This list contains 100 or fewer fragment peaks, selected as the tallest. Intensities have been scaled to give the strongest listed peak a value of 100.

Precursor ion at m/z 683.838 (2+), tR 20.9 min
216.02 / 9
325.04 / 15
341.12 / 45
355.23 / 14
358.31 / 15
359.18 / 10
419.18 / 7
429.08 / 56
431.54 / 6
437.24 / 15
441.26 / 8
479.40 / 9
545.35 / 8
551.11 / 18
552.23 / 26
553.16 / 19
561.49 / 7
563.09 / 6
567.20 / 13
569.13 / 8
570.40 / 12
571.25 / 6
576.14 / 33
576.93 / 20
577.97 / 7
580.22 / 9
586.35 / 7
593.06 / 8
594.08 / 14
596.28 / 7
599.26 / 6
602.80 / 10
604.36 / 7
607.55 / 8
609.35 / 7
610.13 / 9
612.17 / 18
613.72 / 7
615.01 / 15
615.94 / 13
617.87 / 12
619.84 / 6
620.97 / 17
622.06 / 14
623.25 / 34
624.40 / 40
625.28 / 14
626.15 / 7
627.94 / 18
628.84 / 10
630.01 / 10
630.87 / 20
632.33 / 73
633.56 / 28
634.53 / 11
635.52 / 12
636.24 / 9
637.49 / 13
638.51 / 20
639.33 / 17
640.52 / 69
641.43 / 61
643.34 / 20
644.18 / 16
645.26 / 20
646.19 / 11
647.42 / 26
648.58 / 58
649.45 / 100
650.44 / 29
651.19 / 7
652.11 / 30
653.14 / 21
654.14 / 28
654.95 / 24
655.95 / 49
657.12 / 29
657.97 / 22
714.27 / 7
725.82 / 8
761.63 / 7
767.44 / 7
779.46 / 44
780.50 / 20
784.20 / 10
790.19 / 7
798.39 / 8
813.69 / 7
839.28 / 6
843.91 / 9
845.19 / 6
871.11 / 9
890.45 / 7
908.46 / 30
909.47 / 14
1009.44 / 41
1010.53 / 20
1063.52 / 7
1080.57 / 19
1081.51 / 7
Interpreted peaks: b2 (216.02), y4 or b4 (358.31), b5-18 (441.26), y5 (552.23), y12(2+) (576.14), y6 (623.25), y8 (779.46), y8 iso1 (780.50), b9-17 (798.39), y9-18 (890.45), y9 (908.46), y9 iso1 (909.47), y10 (1009.44), y10 iso1 (1010.53), y11-17 (1063.52), y11 (1080.57), y11 iso1 (1081.51)
What it could be: {"TNAATEVGAH[+57.0215]GGPK": "favoured, 70%"}
Measured neutral mass: 1365.661 Da

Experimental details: The sample was obtained from Pseudomonas putida KT2440. Experimental condition: strain: KT2440; material: PHA granules; medium: M63 nitrogen-limited minimal medium with 15 mM sodium octanoate; time: 24 hours; extract: sucrose gradient granule isolation. Proteins were digested with trypsin. Note that the data were acquired on LTQ Orbitrap Velos with CID fragmentation. Expect fragment mass errors of up to 0.5 m/z.